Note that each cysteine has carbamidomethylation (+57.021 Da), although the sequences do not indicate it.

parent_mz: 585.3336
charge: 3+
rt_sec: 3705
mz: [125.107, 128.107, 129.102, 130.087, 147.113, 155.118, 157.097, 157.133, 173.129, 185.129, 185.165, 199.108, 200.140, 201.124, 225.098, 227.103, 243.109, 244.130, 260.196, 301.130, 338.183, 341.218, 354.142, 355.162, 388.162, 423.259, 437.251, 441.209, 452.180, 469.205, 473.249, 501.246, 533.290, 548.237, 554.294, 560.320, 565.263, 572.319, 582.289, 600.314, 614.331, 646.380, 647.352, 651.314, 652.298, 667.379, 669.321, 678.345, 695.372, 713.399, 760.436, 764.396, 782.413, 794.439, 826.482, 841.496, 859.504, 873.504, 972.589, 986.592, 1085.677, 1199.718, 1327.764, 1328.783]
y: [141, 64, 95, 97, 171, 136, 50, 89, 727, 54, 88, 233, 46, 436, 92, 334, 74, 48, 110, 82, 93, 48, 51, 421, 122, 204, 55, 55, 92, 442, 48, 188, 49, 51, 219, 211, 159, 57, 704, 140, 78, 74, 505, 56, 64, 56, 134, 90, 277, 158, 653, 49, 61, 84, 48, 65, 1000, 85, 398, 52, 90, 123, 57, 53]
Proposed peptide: LSPEQNLIVLSHYLK
Reliability: 99%
PTMs: none
Molecular formula: C81H132N20O23
Precursor mass error: +0.9 ppm
Share of listed intensity explained: 78%
Bond coverage: 12 of 14
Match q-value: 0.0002
Measured neutral mass: 1752.979 Da
Stretches of unproven order: L1-S2, P3-E4
Fragment annotation: 129.102 is y_1-H2O, 130.087 is y_1-NH3, 147.113 is y_1, 173.129 is a_2, 199.108 is int(PE-CO), 201.124 is b_2, 225.098 is int(SH), 227.103 is int(PE), 243.109 is int(QN), 260.196 is y_2, 301.130 is int(HY), 338.183 is int(LSH), 341.218 is int(NLI), 355.162 is int(PEQ), 388.162 is int(SHY), 423.259 is y_3, 437.251 is int(VLSH), 469.205 is int(PEQN), 501.246 is int(LSHY), 560.320 is y_4, 582.289 is int(PEQNL), 647.352 is y_5, 651.314 is b_6-H2O, 652.298 is b_6-NH3, 669.321 is b_6, 695.372 is int(PEQNLI), 760.436 is y_6, 764.396 is b_7-H2O, 782.413 is b_7, 841.496 is y_7-H2O, 859.504 is y_7, 972.589 is y_8, 1085.677 is y_9, 1199.718 is y_10, 1327.764 is y_11, 1328.783 is y_11 M+1

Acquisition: Experimental condition: organism: Helicobacter pylori. The enzyme used for digestion was trypsin.